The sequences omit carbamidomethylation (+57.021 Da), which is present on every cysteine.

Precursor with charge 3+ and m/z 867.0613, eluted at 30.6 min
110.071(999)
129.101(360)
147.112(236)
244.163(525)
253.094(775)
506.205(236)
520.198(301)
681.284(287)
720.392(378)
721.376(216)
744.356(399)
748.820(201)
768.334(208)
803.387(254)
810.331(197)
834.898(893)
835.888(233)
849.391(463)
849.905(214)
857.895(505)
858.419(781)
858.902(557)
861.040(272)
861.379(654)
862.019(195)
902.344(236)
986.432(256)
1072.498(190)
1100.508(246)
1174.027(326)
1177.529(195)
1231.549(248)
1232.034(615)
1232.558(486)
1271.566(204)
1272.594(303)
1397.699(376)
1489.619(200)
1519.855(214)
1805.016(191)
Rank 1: HDFLDNCHYTGYLQDQRSTTK
Probability correct: 0.90
Competing matches: none close
PTMs: only the fixed ones
Elemental formula: C111H163N33O38S
Neutral mass: 2598.162 Da
Identified fragments: immonium H 110.071, y1-H2O 129.101, y1 147.112, b2 253.094, b8²⁺ 520.198, y6 720.392, b13-NH3²⁺ 810.331, prec-H2O³⁺ 861.040, prec-NH3³⁺ 861.379, b7 902.344, y16²⁺ 986.432, y18²⁺ 1100.508, y19²⁺ 1174.027, y20²⁺ 1231.549, y12 1397.699

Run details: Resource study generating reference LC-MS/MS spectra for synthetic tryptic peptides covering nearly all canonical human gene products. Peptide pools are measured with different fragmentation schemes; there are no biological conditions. Sample conditions: run type: standard. The fragmentation method was HCD. Origin: chemical peptide synthesis.